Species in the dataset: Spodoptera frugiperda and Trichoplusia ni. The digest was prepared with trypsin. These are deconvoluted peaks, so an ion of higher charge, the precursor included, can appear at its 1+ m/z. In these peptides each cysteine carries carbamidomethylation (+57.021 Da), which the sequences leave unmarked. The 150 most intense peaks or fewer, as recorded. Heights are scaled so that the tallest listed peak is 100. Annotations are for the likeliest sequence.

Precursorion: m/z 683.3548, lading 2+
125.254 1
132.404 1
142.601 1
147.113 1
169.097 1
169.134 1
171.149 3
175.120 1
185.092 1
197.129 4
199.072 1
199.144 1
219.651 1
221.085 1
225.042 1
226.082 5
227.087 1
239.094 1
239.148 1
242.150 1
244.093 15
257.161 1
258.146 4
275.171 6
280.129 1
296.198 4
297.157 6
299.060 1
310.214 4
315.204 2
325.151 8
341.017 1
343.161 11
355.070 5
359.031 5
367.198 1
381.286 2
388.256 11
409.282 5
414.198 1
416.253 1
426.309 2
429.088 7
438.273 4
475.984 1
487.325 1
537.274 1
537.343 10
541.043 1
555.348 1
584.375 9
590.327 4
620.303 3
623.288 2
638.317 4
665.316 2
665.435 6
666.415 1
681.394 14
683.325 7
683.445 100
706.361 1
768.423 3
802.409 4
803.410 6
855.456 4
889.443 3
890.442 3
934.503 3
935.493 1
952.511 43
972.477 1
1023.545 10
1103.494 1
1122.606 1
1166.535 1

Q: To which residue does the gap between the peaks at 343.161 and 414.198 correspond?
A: The distance between the peaks is 71.037, which fits the residue mass of alanine (A), 71.037.

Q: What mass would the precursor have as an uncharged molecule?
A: The expression (m/z − 1.00728) × 2 evaluates to 1364.695 Da.

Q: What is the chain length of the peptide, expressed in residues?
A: 14 residues.

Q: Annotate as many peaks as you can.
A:
952.511: y10
244.093: b2
681.394: y7
343.161: b3
1023.545: y11
325.151: b3-18
226.082: b2-18
855.456: y9
934.503: y10-18
768.423: y8
315.204: y3
367.198: int(PPAT)
185.092: int(PS)
414.198: b4
1122.606: y12
416.253: y4
935.493: y10-17
169.097: int(AP)
227.087: b2-18 13C
147.113: y1

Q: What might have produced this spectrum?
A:
* ENVAPSSPPATPAK, probability 99%

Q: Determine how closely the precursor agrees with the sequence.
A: The calculated m/z is 683.3541, so the error is +1.1 ppm.

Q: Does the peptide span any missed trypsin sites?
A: Zero missed sites.